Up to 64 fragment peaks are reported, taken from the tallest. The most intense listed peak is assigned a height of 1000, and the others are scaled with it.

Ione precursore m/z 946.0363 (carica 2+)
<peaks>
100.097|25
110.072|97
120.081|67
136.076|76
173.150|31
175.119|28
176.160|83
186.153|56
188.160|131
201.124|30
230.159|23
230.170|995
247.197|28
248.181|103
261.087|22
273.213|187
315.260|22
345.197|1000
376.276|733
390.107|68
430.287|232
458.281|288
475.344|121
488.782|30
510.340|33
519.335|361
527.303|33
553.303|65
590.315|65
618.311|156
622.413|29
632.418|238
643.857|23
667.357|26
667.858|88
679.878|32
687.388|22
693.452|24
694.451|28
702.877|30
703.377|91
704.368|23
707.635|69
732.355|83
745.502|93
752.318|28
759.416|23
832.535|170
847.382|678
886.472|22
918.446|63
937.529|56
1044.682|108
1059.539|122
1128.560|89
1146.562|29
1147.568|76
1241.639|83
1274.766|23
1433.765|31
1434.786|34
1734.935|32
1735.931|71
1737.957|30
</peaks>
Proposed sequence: (+229.16)-DIC(+57.02)NDVLSLLE(+14.02)K(+229.16)
Certainty: very likely
PTMs: a TMT 6/10/11-plex tag on the N-terminus, carbamidomethylation on C3, methylation on E11 and a TMT 6/10/11-plex tag on K12; Elemental formula: C77[13C]8H145N17[15N]2O26S; Monoisotopic mass: 1890.0538 Da; Error: +2.2 ppm; Intensity explained: 72%; Bonds covered: 10 of 11; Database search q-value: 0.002; Species: Mus musculus; Order taken from the database: V6-L7
Marked peaks:
<peaks>
100.097|25 ?
110.072|97 ?
120.081|67 ?
136.076|76 ?
173.150|31 ?
175.119|28 ?
176.160|83 ?
186.153|56 ?
188.160|131 ?
201.124|30 internal LS
230.159|23 ?
230.170|995 intact tag
247.197|28 ?
248.181|103 ?
261.087|22 ?
273.213|187 ?
315.260|22 ?
345.197|1000 b1
376.276|733 y1
390.107|68 internal C(+57.02)ND
430.287|232 a2
458.281|288 b2
475.344|121 ?
488.782|30 ?
510.340|33 ?
519.335|361 y2
527.303|33 ?
553.303|65 ?
590.315|65 a3
618.311|156 b3
622.413|29 ?
632.418|238 y3
643.857|23 ?
667.357|26 ?
667.858|88 ?
679.878|32 ?
687.388|22 ?
693.452|24 ?
694.451|28 ?
702.877|30 ?
703.377|91 ?
704.368|23 ?
707.635|69 ?
732.355|83 b4
745.502|93 y4
752.318|28 ?
759.416|23 ?
832.535|170 y5
847.382|678 b5
886.472|22 ?
918.446|63 ?
937.529|56 precursor-NH3 2+
1044.682|108 y7
1059.539|122 b7
1128.560|89 b8-H2O
1146.562|29 b8
1147.568|76 ?
1241.639|83 b9-H2O
1274.766|23 ?
1433.765|31 ?
1434.786|34 ?
1734.935|32 ?
1735.931|71 ?
1737.957|30 ?
</peaks>

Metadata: Sampled organism(s): Mus musculus. Sample details: strain: C57BL/6 background; material: tibialis anterior muscle; health: mixed: healthy and Duchenne muscular dystrophy models; time: 16 weeks of age; multiplexed genotypes: wild type, mdx, mdx52 (3 mice each); fraction: IEF fraction 23. The protease here was trypsin. Measured on Q Exactive (HCD).